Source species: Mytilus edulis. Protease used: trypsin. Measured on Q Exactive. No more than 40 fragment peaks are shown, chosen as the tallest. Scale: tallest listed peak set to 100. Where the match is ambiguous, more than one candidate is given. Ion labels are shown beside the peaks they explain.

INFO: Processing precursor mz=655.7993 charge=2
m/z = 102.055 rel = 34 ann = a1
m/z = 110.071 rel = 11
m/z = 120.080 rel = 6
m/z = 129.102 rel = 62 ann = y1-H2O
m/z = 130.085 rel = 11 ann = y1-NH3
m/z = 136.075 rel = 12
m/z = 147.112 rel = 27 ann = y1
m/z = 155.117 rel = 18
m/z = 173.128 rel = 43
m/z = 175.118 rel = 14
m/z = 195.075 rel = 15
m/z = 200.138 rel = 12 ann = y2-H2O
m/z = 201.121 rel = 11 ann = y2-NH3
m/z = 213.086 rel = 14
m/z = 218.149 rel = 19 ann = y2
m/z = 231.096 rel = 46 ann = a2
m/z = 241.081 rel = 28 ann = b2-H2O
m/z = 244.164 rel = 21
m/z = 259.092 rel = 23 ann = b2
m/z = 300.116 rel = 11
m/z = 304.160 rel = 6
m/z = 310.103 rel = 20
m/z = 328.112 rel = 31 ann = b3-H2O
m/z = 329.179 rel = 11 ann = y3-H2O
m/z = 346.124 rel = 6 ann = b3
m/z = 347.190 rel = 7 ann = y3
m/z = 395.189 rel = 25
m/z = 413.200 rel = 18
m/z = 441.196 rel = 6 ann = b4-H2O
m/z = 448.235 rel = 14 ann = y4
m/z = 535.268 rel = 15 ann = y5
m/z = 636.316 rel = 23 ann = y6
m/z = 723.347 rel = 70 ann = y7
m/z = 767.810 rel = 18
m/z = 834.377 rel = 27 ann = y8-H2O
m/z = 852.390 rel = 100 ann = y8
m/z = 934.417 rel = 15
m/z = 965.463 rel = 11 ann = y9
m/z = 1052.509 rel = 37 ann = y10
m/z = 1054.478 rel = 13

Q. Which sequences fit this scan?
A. EESIESTSTEAK (prob. 0.99)

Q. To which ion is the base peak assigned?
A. m/z 852.390 is labelled y8, which refers to the last 8 residues (ESTSTEAK), charge 1+.

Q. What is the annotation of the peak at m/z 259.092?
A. The identity of the m/z 259.092 peak is b2: the first 2 residues (EE), charge 1+.

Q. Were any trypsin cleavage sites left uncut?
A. There are none.